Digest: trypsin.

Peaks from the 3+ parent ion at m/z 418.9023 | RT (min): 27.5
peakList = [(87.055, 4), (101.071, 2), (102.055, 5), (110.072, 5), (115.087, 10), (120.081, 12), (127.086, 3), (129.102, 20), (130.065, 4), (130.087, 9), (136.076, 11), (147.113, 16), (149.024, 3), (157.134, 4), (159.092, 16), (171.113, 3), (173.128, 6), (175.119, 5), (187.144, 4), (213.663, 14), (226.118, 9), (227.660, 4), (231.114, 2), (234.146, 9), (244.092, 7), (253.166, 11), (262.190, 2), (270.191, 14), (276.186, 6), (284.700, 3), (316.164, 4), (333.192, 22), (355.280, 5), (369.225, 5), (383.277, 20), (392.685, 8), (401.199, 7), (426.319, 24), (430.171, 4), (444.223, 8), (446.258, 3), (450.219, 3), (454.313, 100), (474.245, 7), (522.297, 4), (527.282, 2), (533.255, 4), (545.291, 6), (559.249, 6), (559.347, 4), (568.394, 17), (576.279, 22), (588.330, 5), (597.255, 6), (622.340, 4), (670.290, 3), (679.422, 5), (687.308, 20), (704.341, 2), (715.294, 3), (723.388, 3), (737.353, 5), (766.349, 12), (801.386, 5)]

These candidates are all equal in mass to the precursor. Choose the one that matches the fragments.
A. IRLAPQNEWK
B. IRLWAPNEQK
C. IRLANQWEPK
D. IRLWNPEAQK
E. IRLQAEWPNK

IRLAPQNEWK, candidate A.

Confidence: secure
Fragment matches: 147.113 y1, 333.192 y2, 576.279 y4, 704.341 y5, 801.386 y6, 401.199 y6^2, 270.191 b2, 383.277 b3, 454.313 b4, 227.660 b4^2, 276.186 b5^2, 679.422 b6, 129.102 y1-H2O, 130.087 y1-NH3, 316.164 y2-NH3, 444.223 y3-H2O, 559.249 y4-NH3, 687.308 y5-NH3, 392.685 y6-NH3^2, 253.166 b2-NH3, 127.086 b2-NH3^2, 355.280 a3, 426.319 a4, 226.118 internal-PQ, 244.092 internal-NE, 430.171 internal-NEW, 87.055 immonium N, 101.071 immonium Q, 102.055 immonium E, 159.092 immonium W